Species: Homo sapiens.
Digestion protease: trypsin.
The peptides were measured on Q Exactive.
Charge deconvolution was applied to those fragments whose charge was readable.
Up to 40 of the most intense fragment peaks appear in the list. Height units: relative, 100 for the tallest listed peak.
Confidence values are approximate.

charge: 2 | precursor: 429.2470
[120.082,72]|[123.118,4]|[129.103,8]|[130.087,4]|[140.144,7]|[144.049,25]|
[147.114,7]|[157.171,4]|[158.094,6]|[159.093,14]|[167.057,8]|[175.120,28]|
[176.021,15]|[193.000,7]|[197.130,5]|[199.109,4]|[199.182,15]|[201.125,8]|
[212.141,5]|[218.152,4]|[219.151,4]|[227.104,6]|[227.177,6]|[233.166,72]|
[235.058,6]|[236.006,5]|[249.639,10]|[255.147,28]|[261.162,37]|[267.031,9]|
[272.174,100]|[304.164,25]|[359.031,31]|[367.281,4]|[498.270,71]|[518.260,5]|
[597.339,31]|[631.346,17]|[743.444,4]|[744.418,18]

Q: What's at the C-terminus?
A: R = arginine.

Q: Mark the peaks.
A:
y2	272.174
a2	233.166
F immonium	120.082
y4	498.270
b2	261.162
y5	597.339
y1	175.120
y2-NH3	255.147
y4++	249.639
y1-NH3	158.094
PE internal	227.104
VP internal	197.130
PE-CO internal	199.109

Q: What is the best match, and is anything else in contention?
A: LFVPEPR
Match confidence: 98%
Other possibilities: none

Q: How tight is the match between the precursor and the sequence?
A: From the calculated m/z, 429.2476, an error of -1.4 ppm follows.

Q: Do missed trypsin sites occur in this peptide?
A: Missed sites: 0.